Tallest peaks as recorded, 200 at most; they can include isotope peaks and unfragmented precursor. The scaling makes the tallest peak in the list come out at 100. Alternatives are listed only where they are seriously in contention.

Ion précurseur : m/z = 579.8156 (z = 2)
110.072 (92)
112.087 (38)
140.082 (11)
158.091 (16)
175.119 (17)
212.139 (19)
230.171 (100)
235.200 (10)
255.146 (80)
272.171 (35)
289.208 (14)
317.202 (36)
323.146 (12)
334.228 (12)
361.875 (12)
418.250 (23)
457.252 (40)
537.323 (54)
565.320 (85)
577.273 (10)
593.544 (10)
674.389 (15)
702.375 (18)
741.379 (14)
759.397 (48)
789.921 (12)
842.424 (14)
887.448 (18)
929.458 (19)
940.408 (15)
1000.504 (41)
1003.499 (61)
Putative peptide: (+229.16)-STFHGQPR
Conf.: 99%
Alternative assignments: -
Modified residues: a TMT 6/10/11-plex tag on the N-terminus | Molecular formula: C48[13C]4H80N15[15N]O14 | Calculated mass: 1157.6144 Da | Precursor mass error: +1.9 ppm | Bonds covered: 7 of 7 | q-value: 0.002 | Organism: Homo sapiens | Neutral mass: 1157.617 Da
Peak annotations:
m/z 110.072: imm(H)
m/z 112.087: imm(R-NH3)
m/z 158.091: y(1)-NH3
m/z 175.119: y(1)
m/z 230.171: tag ion
m/z 255.146: y(2)-NH3
m/z 272.171: y(2)
m/z 289.208: a(1)
m/z 317.202: b(1)
m/z 323.146: internal HGQ
m/z 418.250: b(2)
m/z 457.252: y(4)
m/z 537.323: a(3)
m/z 565.320: b(3)
m/z 702.375: b(4)
m/z 741.379: y(6)
m/z 759.397: b(5)
m/z 842.424: y(7)

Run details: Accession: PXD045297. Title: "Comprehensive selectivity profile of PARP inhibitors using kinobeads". The sample originates from Homo sapiens. Conditions of this sample: material: lysate mix of HEK293, K-562, HepG2 cells and placenta; method: kinobeads pull-down, TMT labelled. Proteins were subjected to digestion with trypsin.